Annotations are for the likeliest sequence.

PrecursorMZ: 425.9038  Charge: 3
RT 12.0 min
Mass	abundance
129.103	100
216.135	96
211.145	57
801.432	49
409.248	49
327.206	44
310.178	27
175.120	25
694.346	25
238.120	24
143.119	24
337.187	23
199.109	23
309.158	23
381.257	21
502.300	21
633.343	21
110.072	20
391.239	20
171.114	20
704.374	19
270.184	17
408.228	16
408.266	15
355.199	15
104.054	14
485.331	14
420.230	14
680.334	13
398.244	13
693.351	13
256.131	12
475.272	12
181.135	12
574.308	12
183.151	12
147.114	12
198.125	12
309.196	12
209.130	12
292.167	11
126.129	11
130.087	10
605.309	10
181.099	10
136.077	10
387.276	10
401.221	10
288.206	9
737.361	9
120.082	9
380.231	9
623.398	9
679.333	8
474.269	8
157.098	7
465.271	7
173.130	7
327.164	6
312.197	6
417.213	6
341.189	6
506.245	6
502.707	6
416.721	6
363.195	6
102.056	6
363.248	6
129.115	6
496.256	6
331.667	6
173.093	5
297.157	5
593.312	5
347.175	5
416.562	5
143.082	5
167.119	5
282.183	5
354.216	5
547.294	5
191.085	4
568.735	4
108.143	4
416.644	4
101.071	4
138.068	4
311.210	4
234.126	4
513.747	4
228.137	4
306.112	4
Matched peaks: y1 175.120, y2 288.206, y3 387.276, y4 502.300, y5 633.343, y6 704.374, y7 801.432, y7++ 401.221, y8++ 465.271, y10++ 574.308, b3 347.175, b4 475.272, p-NH3+++ 420.230, Imm-M 104.054, Imm-R 129.115
Candidates, best first:
1. KMSKPAMDVLR - very strong, 98%
Modifications: none
Share of listed intensity explained: 18%
Bond coverage: 9 of 10
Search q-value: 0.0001
Taxon: Acididesulfobacillus acetoxydans
Observed mass: 1274.690 Da
Order not fixed by the main ion series: M2-S3

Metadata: Sample organism: Acididesulfobacillus acetoxydans. The digestion used trypsin. Run on Orbitrap Exploris 480, fragmented with HCD.